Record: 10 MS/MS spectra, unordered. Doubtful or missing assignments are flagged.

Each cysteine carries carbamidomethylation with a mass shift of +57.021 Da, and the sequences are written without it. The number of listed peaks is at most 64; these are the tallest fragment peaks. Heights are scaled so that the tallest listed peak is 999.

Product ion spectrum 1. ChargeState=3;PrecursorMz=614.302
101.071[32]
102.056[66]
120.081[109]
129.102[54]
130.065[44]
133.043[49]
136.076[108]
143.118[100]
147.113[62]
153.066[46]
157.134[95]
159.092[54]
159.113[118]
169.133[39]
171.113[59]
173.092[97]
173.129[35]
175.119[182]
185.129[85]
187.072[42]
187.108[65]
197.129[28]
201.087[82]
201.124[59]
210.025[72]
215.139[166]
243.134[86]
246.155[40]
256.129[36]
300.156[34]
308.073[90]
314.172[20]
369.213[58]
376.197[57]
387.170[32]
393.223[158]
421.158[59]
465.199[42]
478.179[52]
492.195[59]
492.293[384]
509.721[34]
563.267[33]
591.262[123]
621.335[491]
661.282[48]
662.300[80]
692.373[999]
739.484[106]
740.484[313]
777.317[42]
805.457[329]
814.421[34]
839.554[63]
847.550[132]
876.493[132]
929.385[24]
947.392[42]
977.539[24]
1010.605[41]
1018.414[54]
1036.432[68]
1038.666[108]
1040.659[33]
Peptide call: no confident match

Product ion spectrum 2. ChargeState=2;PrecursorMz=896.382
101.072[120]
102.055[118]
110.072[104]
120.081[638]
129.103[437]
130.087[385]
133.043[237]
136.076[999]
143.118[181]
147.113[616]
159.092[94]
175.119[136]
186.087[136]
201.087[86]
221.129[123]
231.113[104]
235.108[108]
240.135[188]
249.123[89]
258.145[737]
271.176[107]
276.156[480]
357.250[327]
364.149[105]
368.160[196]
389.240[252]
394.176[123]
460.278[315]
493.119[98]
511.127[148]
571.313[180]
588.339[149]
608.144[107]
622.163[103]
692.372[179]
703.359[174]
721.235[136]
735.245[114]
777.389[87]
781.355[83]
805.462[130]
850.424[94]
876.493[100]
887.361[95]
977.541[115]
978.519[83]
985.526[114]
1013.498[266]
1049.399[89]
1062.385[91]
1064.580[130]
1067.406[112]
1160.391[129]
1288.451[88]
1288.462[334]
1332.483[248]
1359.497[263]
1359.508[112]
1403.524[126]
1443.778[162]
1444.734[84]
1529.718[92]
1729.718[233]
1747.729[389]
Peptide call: no confident match

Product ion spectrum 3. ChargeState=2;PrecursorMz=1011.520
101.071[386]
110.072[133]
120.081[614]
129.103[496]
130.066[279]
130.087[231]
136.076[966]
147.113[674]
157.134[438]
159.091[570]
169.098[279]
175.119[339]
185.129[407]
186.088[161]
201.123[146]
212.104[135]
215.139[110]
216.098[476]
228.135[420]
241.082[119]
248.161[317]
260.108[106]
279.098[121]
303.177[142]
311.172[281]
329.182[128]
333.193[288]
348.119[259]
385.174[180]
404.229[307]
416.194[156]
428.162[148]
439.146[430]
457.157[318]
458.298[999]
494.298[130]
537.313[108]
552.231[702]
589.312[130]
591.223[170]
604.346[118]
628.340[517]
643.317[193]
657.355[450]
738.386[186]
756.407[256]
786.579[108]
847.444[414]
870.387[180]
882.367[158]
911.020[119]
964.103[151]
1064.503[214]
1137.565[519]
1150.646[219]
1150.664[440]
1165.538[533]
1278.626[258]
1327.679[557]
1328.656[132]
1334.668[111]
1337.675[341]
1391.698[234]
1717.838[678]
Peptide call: unknown

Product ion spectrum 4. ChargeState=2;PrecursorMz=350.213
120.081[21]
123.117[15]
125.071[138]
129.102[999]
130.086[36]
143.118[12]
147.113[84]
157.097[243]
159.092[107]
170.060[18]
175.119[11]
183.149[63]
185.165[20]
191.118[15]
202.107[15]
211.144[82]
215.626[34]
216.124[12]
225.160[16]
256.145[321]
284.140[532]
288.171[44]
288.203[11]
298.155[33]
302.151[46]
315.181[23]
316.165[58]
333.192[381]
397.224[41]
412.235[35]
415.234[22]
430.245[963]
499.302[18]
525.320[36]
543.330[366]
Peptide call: unassigned

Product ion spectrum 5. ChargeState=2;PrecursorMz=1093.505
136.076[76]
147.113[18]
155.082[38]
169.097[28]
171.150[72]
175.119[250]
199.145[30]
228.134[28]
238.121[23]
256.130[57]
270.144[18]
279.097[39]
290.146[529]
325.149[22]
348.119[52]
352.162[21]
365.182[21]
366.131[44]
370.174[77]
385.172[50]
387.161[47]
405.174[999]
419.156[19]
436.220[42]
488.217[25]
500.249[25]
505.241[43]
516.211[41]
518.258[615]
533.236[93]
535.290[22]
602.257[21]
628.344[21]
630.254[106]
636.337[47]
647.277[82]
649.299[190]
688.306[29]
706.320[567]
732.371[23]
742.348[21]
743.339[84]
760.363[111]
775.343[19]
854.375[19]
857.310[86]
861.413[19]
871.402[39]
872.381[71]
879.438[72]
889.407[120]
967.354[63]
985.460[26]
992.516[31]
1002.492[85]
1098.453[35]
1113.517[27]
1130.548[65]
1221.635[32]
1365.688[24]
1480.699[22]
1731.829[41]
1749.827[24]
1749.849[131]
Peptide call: none found

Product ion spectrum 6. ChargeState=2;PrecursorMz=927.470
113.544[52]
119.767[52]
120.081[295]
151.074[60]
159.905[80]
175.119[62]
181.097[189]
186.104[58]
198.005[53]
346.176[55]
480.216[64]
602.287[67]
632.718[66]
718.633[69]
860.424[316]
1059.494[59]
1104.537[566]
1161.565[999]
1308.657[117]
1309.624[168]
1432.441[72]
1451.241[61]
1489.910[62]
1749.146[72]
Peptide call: LSPTFFGPFPLMAESGR
Confidence: 90%
Matched peaks: 175.119 y1, 860.424 y8, 1104.537 y10, 1161.565 y11, 1308.657 y12, 346.176 int. PTF, 120.081 immonium F

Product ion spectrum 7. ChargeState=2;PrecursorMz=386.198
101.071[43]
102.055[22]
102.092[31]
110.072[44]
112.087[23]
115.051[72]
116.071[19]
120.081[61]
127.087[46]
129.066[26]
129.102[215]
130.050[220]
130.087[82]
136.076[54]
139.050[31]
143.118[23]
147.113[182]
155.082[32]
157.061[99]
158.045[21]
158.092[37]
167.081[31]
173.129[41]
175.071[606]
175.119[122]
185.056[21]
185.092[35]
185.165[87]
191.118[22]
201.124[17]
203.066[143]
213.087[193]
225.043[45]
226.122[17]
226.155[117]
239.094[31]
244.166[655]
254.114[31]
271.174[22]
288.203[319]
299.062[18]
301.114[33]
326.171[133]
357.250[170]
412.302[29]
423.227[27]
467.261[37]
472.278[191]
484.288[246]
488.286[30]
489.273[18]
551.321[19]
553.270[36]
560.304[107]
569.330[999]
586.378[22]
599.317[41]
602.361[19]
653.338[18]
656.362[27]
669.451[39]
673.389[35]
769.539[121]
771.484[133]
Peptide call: unassigned

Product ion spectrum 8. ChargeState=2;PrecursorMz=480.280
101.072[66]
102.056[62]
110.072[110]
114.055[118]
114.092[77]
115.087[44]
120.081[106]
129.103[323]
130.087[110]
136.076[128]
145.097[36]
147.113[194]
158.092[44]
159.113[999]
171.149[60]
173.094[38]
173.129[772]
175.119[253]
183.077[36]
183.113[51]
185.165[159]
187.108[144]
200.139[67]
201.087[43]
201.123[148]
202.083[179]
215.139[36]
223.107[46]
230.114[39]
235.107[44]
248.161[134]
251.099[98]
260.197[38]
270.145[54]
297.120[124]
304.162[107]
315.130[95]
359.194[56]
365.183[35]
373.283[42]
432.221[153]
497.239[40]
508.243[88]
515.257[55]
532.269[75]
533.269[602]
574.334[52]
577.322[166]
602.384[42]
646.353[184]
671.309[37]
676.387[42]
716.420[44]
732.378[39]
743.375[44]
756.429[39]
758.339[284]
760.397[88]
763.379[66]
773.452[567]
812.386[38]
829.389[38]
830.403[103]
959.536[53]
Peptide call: SVGNTQLLK
Confidence: 95%
Matched peaks: 147.113 y1, 260.197 y2, 373.283 y3, 602.384 y5, 773.452 y7, 187.108 b2, 129.103 y1-H2O, 130.087 y1-NH3, 756.429 y7-NH3, 159.113 a2, 101.072 immonium Q

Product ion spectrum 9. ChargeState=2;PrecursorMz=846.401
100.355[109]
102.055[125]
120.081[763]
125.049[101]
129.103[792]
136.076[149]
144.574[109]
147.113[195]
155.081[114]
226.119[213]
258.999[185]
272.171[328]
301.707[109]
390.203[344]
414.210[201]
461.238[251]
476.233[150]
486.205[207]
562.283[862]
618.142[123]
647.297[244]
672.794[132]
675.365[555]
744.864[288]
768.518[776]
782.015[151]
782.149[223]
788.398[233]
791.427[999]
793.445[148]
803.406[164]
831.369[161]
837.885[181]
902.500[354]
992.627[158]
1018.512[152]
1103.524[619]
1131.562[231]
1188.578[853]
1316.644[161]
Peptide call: unknown

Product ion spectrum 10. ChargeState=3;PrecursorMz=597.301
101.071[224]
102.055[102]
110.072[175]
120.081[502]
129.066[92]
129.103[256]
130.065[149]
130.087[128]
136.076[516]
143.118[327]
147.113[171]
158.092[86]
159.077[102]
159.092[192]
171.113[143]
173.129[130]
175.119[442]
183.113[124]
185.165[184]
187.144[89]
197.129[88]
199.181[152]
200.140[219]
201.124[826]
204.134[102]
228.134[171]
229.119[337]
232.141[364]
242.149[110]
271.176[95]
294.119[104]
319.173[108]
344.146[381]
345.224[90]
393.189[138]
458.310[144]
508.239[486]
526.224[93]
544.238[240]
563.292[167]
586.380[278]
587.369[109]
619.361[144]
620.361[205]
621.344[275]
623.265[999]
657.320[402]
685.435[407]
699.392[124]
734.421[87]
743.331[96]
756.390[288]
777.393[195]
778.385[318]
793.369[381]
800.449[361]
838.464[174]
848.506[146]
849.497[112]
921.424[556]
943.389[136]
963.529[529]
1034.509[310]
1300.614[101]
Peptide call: NYDHEGLNILTTMIR
Confidence: 80%
Other contenders: anything else - 20%
Matched peaks: 175.119 y1, 621.344 y5, 734.421 y6, 699.392 y12^2+, 943.389 b8, 158.092 y1-NH3, 271.176 y2-NH3, 743.331 b13-NH3^2+, 102.055 immonium E, 110.072 immonium H, 136.076 immonium Y

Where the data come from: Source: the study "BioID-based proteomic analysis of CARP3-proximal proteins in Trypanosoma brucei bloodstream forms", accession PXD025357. The sample material stems from Trypanosoma brucei. Proteins were subjected to digestion with trypsin. Instrument: Q Exactive. Fragment peaks have been charge-reduced to 1+ wherever their charge could be determined.